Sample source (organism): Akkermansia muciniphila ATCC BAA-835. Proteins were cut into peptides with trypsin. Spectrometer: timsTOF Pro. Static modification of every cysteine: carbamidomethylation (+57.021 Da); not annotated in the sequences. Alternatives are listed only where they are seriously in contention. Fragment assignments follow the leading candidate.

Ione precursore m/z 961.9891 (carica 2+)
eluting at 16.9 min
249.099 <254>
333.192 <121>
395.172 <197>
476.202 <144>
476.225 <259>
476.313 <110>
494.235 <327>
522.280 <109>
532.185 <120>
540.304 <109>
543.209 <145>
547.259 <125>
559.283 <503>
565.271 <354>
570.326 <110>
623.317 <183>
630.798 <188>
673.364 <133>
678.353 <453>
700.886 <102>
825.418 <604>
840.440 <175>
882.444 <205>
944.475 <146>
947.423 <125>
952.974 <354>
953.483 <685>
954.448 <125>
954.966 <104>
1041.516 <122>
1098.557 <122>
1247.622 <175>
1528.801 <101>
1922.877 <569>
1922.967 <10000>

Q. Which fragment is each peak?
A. {"333.192": "y3 +ASR", "559.283": "y5 +PE", "944.475": "y9", "1041.516": "y10 +P", "1098.557": "y11 +G", "623.317": "y12^2 +F", "1528.801": "y15 +VAI", "395.172": "b4", "494.235": "b5 +V", "565.271": "b6 +A", "678.353": "b7 +I", "825.418": "b8 +F", "882.444": "b9 +G", "249.099": "b2-H2O", "476.225": "b5-H2O", "547.259": "b6-H2O", "952.974": "prec-H2O^2", "953.483": "prec-NH3^2", "1922.967": "prec"}

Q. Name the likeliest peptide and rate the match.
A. EHGAVAIFGPGTNIPEASR [99%]

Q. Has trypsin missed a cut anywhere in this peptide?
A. No missed cleavages.

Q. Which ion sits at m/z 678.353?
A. Ion b7 is the peak at m/z 678.353: the first 7 residues (EHGAVAI), charge 1+.

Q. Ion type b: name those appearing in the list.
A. b4, b5, b6, b7, b8 and b9.

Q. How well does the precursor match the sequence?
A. Using the theoretical m/z of 961.9896, one obtains an error of -0.5 ppm.